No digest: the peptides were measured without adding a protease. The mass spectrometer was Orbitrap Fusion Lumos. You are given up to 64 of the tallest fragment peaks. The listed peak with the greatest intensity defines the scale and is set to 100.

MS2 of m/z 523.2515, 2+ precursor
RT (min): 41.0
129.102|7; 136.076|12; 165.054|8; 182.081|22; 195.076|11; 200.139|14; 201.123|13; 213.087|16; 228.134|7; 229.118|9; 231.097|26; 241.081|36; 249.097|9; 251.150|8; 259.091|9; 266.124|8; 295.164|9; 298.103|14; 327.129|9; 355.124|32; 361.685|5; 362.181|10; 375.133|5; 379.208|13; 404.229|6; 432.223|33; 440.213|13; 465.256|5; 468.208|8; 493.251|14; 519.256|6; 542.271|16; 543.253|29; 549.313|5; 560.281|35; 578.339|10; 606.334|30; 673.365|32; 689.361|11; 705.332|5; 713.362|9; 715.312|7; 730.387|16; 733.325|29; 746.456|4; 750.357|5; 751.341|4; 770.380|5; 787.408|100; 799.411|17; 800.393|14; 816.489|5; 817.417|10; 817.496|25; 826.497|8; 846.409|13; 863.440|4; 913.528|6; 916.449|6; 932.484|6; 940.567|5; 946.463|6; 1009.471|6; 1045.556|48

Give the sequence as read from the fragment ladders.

The precursor sits at m/z 523.2515 with charge 2+, so the neutral mass is 1044.488 Da.

y ladder as read from the C-terminus, with water plus a proton (19.018) as the base:
y1 182.081: +163.063 = Y
y2 295.164: +113.083 = L/I
y3 432.223: +137.059 = H
y4 560.281: +128.058 = Q
y5 673.365: +113.084 = L/I
y6 730.387: +57.022 = G
y7 787.408: +57.021 = G
y8 916.449: +129.041 = E
Taking the last y ion from MH+ leaves 129.05 = E

From the N-terminus, the b series, with one proton (1.007) as its origin:
b2 259.091: +258.084 = tentatively E + E
b? 751.341: +492.250 = an unread stretch
MH+ - H2O - last b ion: 276.14 = a mass that would fit L/I + Y

Peptide: EEGGLQHLY | calculated mass: 1044.488 Da. Telling L from I takes more than these masses.

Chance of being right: 99%
Fragment matches: y(1) at 182.08; y(2) at 295.16; y(3) at 432.22; y(4) at 560.28; y(5) at 673.37; y(6) at 730.39; y(7) at 787.41; y(8) at 916.45; b(2) at 259.09; b(7) at 751.34; y(4)-18 at 542.27; y(4)-17 at 543.25; y(6)-17 at 713.36; y(7)-17 at 770.38; b(2)-18 at 241.08; b(3)-18 at 298.10; b(4)-18 at 355.12; b(5)-18 at 468.21; b(7)-18 at 733.33; b(8)-18 at 846.41; a(2) at 231.10; int GGL at 228.13; int HL at 251.15; int QH at 266.12; int LQH at 379.21; Y immonium at 136.08
Probable second peptide in the scan: VEQGIDAKW, 2+, precursor 523.27. Ions: b(2) at 229.12; y(3) at 404.23; y(4) at 519.26; y(6) at 689.36; y(7) at 817.42; y(8) at 946.46